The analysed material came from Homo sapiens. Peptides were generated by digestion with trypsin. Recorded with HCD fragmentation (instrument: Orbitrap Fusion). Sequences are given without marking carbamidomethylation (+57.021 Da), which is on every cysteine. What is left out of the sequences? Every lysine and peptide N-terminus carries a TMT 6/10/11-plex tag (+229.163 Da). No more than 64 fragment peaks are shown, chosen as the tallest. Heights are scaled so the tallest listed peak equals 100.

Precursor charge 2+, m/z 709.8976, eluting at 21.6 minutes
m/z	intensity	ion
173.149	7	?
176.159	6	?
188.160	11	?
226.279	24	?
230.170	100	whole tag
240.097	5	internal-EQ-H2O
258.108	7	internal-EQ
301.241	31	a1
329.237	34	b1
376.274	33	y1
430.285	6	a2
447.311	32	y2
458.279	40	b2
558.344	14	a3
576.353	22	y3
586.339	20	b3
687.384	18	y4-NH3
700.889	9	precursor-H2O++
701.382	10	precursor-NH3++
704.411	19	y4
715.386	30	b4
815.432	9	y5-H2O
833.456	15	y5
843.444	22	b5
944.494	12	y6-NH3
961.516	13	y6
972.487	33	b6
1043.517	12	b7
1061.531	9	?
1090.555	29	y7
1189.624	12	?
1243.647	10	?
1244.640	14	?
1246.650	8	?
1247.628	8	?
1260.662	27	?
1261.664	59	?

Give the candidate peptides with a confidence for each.
1. VEQEQEAK, probability 0.99

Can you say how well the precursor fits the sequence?
By calculation the m/z is 709.8982, which means an error of -0.8 ppm.

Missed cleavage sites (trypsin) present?
None present.

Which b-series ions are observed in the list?
b1, b2, b3, b4, b5, b6 and b7.